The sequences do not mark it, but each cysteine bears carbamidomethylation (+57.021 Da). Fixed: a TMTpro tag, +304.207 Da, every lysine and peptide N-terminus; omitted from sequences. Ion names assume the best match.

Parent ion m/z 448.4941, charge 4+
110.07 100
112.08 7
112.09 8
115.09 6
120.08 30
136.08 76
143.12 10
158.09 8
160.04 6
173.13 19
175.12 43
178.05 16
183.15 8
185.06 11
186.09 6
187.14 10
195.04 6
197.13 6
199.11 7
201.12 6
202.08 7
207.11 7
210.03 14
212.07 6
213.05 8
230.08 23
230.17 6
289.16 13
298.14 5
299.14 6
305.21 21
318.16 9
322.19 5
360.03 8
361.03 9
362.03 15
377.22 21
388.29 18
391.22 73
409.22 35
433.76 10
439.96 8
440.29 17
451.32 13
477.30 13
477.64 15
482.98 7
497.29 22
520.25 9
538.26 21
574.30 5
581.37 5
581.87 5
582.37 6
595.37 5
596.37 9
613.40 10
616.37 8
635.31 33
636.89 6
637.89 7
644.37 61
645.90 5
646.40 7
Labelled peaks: 110.07 imm. H | 112.09 imm. R-17 | 120.08 imm. F | 136.08 imm. Y | 158.09 y1-17 | 175.12 y1 | 305.21 whole tag | 318.16 y5(2+) | 322.19 y2 | 391.22 b4(2+) | 409.22 y3 | 497.29 b6(2+) | 520.25 y4-18 | 538.26 y4 | 574.30 y9(2+) | 616.37 a3 | 635.31 y5 | 644.37 b3
Shortlist:
- TTHHLVYPESFR, confident, 99%
Monoisotopic mass: 1789.9436 Da
Error: +2.1 ppm
Share of listed intensity explained: 56%
Precursor neutral mass: 1789.947 Da

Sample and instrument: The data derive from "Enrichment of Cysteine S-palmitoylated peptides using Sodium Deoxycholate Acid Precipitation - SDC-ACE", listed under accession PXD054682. Species listed for the study: Acyrthosiphon pisum and Mus musculus. Enzymatic digestion was performed using trypsin. Method used for fragmentation: HCD.